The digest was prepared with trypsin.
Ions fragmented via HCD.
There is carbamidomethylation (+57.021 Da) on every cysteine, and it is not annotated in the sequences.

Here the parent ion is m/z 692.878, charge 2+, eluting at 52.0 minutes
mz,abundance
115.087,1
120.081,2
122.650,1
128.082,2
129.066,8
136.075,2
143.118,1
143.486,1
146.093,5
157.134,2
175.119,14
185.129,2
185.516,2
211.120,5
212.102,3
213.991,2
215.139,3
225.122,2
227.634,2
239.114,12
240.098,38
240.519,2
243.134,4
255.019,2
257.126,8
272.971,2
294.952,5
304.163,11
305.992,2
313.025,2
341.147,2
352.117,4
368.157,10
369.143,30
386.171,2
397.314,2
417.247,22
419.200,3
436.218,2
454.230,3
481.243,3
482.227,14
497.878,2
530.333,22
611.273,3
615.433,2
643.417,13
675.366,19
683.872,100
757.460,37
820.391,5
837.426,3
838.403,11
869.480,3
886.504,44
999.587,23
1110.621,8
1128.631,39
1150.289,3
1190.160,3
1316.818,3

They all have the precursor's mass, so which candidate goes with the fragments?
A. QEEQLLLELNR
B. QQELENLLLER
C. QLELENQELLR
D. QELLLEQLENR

(B)
Matched b and y ions: 2 for A, 11 for B, 2 for C and 1 for D.

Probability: 0.99
Peak annotations:
y1 175.12
int EL-CO 215.14
int EL-H2O 225.12
b2-H2O 239.11
b2-NH3 240.10
int EL 243.13
b2 257.13
y2 304.16
b3-H2O 368.16
b3-NH3 369.14
b3 386.17
y3 417.25
b4-H2O 481.24
b4-NH3 482.23
y4 530.33
b5-NH3 611.27
y5 643.42
p-H2O^2 683.87
y6 757.46
b7-NH3 838.40
y7-NH3 869.48
y7 886.50
y8 999.59
y9-H2O 1110.62
y9 1128.63